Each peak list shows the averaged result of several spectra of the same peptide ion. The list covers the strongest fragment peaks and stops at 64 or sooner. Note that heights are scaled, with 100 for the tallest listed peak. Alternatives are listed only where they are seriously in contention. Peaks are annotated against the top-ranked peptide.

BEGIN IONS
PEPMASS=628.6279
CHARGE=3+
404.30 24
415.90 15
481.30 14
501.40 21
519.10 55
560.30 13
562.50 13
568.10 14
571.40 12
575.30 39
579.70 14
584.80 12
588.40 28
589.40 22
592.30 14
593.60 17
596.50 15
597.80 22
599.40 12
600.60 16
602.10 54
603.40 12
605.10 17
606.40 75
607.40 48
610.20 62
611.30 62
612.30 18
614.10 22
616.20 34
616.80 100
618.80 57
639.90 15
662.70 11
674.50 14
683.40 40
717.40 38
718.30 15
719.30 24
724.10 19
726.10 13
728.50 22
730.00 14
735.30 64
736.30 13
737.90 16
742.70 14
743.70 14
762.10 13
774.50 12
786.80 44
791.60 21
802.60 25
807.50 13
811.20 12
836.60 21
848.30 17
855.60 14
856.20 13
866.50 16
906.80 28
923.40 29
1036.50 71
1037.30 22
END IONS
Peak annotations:
y3 404.30
y5 606.40
y6 735.30
y8++ 481.30
b6 719.30
b8 923.40
b9 1036.50
b10++ 575.30
b11++ 639.90
b12++ 683.40
b14++ 791.60
b15++ 855.60
b9++ or y4 519.10
y7 or b7-H2O 848.30
y6 M+1 736.30
b9 M+1 1037.30
Candidate peptides:
- DM[+15.9949]ELDVFGLLESDTQR, probability 0.99
Molecular formula: C79H126N20O31S
Calculated mass: 1882.8619 Da
Matched intensity: 32%
From protein: Protein cwh43 (cwh43, Q9HDZ2)
Protein positions: 734-749
Organism: Schizosaccharomyces pombe

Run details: Organism of origin: Schizosaccharomyces pombe. MS2 fragmentation method: CID. Fragment masses are of low resolution, good to about 0.5 m/z.